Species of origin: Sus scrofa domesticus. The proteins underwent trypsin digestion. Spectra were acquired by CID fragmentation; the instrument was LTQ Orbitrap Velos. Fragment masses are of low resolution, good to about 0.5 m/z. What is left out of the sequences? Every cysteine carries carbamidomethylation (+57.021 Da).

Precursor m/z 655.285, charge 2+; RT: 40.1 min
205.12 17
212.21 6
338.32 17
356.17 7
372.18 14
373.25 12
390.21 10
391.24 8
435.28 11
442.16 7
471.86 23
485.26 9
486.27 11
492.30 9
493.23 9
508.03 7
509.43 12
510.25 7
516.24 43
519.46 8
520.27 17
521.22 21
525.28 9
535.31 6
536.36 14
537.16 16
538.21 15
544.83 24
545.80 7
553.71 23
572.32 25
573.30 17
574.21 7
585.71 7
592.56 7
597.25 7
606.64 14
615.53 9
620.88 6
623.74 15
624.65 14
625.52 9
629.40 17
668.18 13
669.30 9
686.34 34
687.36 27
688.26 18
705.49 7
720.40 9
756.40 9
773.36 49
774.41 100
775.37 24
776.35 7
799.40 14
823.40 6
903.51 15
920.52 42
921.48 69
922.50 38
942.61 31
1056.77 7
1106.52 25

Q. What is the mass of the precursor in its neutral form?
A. Subtract 1.00728 from the m/z and multiply the result by 2: 1308.555 Da.

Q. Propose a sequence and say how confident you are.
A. GFGQFSNSM(+15.99)YR
Estimated confidence: 0.99

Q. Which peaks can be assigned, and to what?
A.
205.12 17 b2
212.21 6 ?
338.32 17 y2
356.17 7 ?
372.18 14 b4-18
373.25 12 ?
390.21 10 b4
391.24 8 ?
435.28 11 ?
442.16 7 ?
471.86 23 ?
485.26 9 y3
486.27 11 ?
492.30 9 ?
493.23 9 ?
508.03 7 ?
509.43 12 ?
510.25 7 ?
516.24 43 ?
519.46 8 ?
520.27 17 b5-17
521.22 21 ?
525.28 9 ?
535.31 6 ?
536.36 14 ?
537.16 16 b5
538.21 15 ?
544.83 24 ?
545.80 7 ?
553.71 23 ?
572.32 25 y4
573.30 17 ?
574.21 7 ?
585.71 7 ?
592.56 7 ?
597.25 7 ?
606.64 14 ?
615.53 9 ?
620.88 6 ?
623.74 15 ?
624.65 14 ?
625.52 9 ?
629.40 17 ?
668.18 13 ?
669.30 9 ?
686.34 34 y5
687.36 27 ?
688.26 18 ?
705.49 7 ?
720.40 9 b7-18
756.40 9 ?
773.36 49 y6
774.41 100 ?
775.37 24 ?
776.35 7 ?
799.40 14 ?
823.40 6 ?
903.51 15 ?
920.52 42 y7
921.48 69 ?
922.50 38 ?
942.61 31 ?
1056.77 7 ?
1106.52 25 ?

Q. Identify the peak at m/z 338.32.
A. The peak at m/z 338.32 comes from y2, that is, the last 2 residues (YR), charge 1+.

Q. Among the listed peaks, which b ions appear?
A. b2, b4 and b5.

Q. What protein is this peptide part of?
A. Uncharacterized protein (A0A8D0I983), residues 215 to 225.

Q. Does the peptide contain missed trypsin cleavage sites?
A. None.